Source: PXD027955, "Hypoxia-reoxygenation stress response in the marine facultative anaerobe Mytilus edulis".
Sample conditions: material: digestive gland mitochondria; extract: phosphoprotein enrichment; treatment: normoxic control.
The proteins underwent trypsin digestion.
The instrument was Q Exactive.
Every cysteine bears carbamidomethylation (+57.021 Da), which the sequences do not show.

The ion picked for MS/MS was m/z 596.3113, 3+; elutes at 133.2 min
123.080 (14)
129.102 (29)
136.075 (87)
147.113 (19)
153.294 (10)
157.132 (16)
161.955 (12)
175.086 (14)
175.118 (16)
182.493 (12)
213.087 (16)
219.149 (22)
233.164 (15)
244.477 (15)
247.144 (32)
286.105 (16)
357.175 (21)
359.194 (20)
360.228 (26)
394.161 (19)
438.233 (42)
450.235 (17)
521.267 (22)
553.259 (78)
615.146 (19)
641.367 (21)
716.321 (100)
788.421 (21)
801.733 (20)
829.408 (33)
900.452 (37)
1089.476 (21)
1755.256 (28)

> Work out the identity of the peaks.
m/z 716.321: y6
m/z 136.075: immonium Y
m/z 553.259: y5
m/z 438.233: y4
m/z 900.452: y8
m/z 829.408: y7
m/z 247.144: b2
m/z 129.102: y1-H2O
m/z 360.228: b3
m/z 219.149: a2
m/z 641.367: b6-H2O
m/z 788.421: b7
m/z 147.113: y1

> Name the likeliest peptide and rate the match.
VFLLGEEVALYDGAYK
How sure: near certain
Lower-ranked matches: none close

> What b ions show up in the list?
b2, b3 and b7.

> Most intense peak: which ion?
The peak at m/z 716.321 is y6: the last 6 residues (YDGAYK), charge 1+.

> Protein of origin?
Pyruvate dehydrogenase E1 component subunit beta (MEDL_38366, A0A8S3T3Y9), residues 53 to 68; number of other genes with the same peptide: 1.

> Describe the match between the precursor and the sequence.
A theoretical m/z of 596.3136 puts the error at -3.8 ppm.